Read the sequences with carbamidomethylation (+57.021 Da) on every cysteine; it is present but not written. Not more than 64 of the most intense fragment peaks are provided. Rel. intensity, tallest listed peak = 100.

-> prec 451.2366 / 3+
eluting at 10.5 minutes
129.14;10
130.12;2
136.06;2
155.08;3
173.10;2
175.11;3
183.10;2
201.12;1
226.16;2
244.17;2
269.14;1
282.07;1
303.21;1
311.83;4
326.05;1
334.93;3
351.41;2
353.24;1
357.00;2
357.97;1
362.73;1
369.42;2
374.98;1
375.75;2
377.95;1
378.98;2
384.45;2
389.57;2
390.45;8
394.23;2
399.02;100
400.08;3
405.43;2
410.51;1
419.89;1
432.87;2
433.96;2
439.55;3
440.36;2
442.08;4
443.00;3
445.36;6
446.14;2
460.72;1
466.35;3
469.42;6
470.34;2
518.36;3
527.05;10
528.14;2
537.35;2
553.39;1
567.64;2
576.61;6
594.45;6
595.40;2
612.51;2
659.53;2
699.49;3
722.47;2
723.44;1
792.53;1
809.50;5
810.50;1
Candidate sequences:
- EAVDKSQGAYKR, almost certain, 99%
Molecular formula: C57H94N18O20
Theoretical neutral mass: 1350.6892 Da
Matched intensity: 55%
Cleavages seen: 8 of 11
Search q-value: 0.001
Protein: 14-3-3 domain-containing protein (A0A913XG26)
Location: 145-156
Stretches of unproven order: E1-V3, Y10-K11
Ions assigned:
175.11 y1
466.35 y3
537.35 y4
594.45 y5
722.47 y6
809.50 y7
405.43 y7^2
469.42 y8^2
527.05 y9^2
399.02 b8-18^2
173.10 a2
136.06 imm(Y)
595.40 y5+i
723.44 y6+i
810.50 y7+i

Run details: The sample material stems from Exaiptasia diaphana. Experimental condition: material: host tissue fraction (symbionts removed). Protease: trypsin. Precursors were fragmented using HCD; instrument: Orbitrap Fusion Lumos. Fragment tolerance: 0.5 m/z.